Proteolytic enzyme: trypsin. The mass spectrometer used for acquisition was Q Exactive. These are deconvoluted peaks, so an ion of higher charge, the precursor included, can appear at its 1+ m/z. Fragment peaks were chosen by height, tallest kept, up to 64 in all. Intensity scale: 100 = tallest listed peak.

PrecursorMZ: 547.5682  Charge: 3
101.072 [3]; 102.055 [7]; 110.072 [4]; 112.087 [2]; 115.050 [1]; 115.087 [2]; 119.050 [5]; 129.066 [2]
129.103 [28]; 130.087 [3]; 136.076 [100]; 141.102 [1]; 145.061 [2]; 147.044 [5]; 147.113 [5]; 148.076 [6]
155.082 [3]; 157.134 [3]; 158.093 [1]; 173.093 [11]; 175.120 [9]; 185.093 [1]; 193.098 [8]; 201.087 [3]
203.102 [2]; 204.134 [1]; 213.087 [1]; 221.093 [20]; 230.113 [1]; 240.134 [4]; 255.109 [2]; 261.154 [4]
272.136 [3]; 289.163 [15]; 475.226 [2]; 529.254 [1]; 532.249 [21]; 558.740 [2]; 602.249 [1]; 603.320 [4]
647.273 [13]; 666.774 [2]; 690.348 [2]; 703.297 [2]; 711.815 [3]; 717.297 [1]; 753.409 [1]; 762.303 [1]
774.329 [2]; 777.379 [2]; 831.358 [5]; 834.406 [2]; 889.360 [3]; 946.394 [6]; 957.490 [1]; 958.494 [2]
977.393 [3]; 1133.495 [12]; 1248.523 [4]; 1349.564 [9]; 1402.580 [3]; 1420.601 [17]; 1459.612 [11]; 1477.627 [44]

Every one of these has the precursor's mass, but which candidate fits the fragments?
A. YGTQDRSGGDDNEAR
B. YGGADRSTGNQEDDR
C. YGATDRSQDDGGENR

Select C (YGATDRSQDDGGENR). Matches (b and y ions) = 4 for A, 4 for B and 13 for C.

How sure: high, 99%
What each peak is: 101.072 (imm(Q)) | 102.055 (imm(E)) | 112.087 (imm(R-NH3)) | 115.050 (internal GG) | 129.066 (internal GA) | 136.076 (imm(Y)) | 155.082 (internal AT-H2O) | 158.093 (y1-NH3) | 173.093 (internal AT) | 175.120 (y1) | 193.098 (a2) | 221.093 (b2) | 230.113 (internal GAT) | 272.136 (y2-NH3) | 289.163 (y2) | 475.226 (y4) | 532.249 (y5) | 558.740 (y10-NH3 2+) | 647.273 (y6) | 666.774 (y12-NH3 2+) | 762.303 (y7) | 977.393 (y9) | 1133.495 (y10) | 1248.523 (y11) | 1349.564 (y12) | 1420.601 (y13) | 1459.612 (y14-H2O) | 1477.627 (y14)